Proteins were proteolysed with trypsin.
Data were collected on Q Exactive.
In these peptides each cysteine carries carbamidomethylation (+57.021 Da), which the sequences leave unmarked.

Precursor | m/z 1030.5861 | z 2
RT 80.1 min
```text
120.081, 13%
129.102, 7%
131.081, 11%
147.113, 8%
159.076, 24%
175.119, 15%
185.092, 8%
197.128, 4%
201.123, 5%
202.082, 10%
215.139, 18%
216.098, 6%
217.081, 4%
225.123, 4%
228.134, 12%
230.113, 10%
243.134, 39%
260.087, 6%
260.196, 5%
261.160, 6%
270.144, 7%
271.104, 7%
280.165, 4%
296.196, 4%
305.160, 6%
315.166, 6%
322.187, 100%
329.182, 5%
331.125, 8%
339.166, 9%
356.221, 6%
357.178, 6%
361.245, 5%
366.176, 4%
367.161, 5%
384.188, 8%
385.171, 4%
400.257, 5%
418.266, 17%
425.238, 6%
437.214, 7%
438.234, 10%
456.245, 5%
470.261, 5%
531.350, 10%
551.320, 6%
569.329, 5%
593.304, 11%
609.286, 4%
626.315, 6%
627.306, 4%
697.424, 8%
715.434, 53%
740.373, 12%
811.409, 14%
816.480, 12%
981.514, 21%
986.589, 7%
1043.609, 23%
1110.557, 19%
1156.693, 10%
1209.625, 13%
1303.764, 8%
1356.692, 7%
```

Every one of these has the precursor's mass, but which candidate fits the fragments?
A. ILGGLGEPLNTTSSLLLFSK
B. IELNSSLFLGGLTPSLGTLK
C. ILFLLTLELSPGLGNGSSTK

B
Matched b and y ion counts: 1 for A, 14 for B and 1 for C.

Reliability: 0.99
Annotation:
* 147.11 = y1 +K
* 260.20 = y2 +L
* 361.25 = y3 +T
* 418.27 = y4 +G
* 531.35 = y5 +L
* 715.43 = y7 +PS
* 816.48 = y8 +T
* 986.59 = y10 +GL
* 1043.61 = y11 +G
* 1156.69 = y12 +L
* 1303.76 = y13 +F
* 243.13 = b2 +IE
* 356.22 = b3 +L
* 470.26 = b4 +N
* 129.10 = y1-H2O
* 400.26 = y4-H2O
* 697.42 = y7-H2O
* 225.12 = b2-H2O
* 626.32 = b6-H2O
* 215.14 = a2
* 228.13 = int LGG
* 315.17 = int LNS
* 329.18 = int GGLT
* 339.17 = int ELN-H2O
* 357.18 = int ELN
* 456.25 = int PSLGT
* 569.33 = int PSLGTL
* 120.08 = Imm-F
Probably co-isolated: SAASGDTNFVEGLAFGVDFR (2+, m/z 1030.49): b2 159.08, y1 175.12, b3 230.11, y2 322.19, y3 437.21, y5 593.30, y6 740.37, y7 811.41, y9 981.51, y10 1110.56, y11 1209.63, y12 1356.69